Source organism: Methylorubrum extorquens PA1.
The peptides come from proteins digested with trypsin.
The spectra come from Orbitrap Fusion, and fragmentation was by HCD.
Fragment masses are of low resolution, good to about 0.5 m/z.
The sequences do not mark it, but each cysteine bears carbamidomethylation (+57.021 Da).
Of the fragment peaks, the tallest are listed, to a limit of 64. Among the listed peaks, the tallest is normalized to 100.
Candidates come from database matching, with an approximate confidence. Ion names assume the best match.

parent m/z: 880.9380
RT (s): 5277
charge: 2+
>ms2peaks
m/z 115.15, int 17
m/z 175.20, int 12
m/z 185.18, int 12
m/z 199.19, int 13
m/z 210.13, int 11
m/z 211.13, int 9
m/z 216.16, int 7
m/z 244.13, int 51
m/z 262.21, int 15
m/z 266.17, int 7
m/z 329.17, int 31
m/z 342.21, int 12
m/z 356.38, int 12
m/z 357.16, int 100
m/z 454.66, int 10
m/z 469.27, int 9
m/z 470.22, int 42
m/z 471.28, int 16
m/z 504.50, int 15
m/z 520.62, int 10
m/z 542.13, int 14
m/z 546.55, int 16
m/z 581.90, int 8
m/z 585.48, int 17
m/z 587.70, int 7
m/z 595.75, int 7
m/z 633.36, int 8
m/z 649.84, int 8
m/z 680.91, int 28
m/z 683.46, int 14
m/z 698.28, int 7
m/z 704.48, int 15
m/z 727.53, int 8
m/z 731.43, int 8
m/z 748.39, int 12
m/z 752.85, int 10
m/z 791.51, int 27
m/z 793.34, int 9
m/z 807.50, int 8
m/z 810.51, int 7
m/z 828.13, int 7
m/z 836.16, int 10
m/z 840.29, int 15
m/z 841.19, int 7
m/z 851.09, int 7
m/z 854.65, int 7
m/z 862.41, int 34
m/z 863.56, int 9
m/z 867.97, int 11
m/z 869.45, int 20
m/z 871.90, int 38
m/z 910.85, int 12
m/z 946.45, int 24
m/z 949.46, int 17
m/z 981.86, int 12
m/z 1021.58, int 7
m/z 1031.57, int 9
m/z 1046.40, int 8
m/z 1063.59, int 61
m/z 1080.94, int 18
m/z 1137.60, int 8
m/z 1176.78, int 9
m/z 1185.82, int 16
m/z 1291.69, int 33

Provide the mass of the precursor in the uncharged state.
1759.861 Da, from (m/z − 1.00728) × 2.

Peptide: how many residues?
Its length is 16 residues.

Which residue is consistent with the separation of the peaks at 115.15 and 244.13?
The residue matching the gap of 128.98 is glutamate (E), residue mass 129.04.

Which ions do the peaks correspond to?
357.16  b3
1063.59  y10
244.13  b2
470.22  b4
871.90  p-18^2+
862.41  y8
1291.69  y12
329.17  a3
791.51  y7
585.48  b5
949.46  y9
115.15  b1
471.28  b4 M+1
262.21  y2
704.48  y6
504.50  y4
175.20  y1
1176.78  y11
863.56  y8 M+1
633.36  y5
216.16  a2
698.28  b6

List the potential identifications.
1. [+43.0058]-AELIDINSASAEELSR - good

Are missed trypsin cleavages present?
There are none.

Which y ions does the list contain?
y1, y2, y4, y5, y6, y7, y8, y9, y10, y11 and y12.